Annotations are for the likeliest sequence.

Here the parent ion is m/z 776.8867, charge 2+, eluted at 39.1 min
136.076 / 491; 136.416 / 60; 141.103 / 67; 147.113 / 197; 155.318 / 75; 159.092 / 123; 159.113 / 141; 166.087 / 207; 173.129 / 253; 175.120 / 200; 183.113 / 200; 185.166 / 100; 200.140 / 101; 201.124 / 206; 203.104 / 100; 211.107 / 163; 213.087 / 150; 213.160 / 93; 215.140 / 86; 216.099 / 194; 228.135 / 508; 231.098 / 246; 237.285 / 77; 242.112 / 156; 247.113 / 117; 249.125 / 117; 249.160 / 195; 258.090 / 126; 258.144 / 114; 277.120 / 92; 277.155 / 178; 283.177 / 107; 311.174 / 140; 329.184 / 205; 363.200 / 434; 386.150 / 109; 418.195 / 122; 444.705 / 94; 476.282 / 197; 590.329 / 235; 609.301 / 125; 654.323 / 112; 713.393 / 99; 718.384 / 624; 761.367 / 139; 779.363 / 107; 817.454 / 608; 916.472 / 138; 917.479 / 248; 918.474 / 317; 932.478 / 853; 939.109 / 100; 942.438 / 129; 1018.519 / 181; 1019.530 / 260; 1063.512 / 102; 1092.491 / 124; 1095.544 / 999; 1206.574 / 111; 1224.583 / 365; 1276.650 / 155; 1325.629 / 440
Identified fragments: [(175.120, "y1 +R"), (363.200, "y3 +TS"), (476.282, "y4 +I"), (590.329, "y5 +N"), (718.384, "y6 +Q"), (817.454, "y7 +V"), (932.478, "y8 +D"), (1095.544, "y9 +Y"), (1224.583, "y10 +E"), (1325.629, "y11 +T"), (228.135, "b2 +LN"), (329.184, "b3 +T"), (1206.574, "y10-H2O"), (654.323, "y11-H2O(2+)"), (211.107, "b2-NH3"), (311.174, "b3-H2O"), (200.140, "a2"), (203.104, "internal TE-CO"), (213.087, "internal TE-H2O"), (215.140, "internal IT"), (216.099, "internal NT"), (231.098, "internal TE"), (136.076, "Imm-Y")]
Best hit: LNTEYDVQNITSR - very high, 99%
Elemental formula: C65H105N19O25
Error: +3.8 ppm
Matched intensity: 58%
Cleavages seen: 10 of 12

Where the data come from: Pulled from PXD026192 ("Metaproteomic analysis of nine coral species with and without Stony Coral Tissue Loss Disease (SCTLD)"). Sample details: organism: Colpophyllia natans; material: coral nubbin (tissue with skeleton). The protease here was trypsin. Instrument of acquisition: Orbitrap Fusion Lumos.